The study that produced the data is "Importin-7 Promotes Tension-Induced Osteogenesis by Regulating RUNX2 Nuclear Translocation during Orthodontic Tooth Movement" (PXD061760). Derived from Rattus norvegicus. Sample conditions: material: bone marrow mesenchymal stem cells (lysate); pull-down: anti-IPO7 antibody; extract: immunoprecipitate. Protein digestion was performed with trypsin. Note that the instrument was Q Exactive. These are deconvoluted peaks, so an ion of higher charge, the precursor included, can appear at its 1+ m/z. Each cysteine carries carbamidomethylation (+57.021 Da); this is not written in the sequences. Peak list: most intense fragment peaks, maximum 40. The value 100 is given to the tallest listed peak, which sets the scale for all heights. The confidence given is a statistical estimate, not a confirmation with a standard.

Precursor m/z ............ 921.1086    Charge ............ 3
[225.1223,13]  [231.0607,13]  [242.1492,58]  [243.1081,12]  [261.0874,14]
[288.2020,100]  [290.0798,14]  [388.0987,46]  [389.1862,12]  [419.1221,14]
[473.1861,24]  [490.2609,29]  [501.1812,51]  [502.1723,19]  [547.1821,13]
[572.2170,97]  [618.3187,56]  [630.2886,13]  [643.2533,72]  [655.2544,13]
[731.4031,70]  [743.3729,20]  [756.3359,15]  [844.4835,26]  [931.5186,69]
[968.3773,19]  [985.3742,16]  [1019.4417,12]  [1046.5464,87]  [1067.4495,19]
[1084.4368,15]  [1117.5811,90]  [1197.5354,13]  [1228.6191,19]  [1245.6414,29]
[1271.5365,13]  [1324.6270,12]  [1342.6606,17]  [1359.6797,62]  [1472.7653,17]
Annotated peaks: y2 288.2020; y10 1117.5811; y9 1046.5464; y6 731.4031; y8 931.5186; y12 1359.6797; b2 242.1492; y5 618.3187; y11 1245.6414; y4 490.2609; y7 844.4835; b7 743.3729; y11-NH3 1228.6191; y12-NH3 1342.6606; y13 1472.7653; internal CEE 419.1221; internal CE 290.0798; internal ME 261.0874; b2-NH3 225.1223; internal CEEQ 547.1821; b11-H2O 1271.5365; b6 630.2886; internal NQ 243.1081
Possible identities:
1. LQMEAGLCEEQLNQADSLLQSDIR 99%
Modifications: only the fixed ones; Precursor error: -0.7 ppm; From protein: Plectin (Plec, A0A0G2K5T2); Position in protein: 606-629; Species: Rattus norvegicus; Measured neutral mass: 2760.304 Da; Residues whose order the peaks leave open: L1-Q2, M3-G6, C8-Q11, S21-D22, I23-R24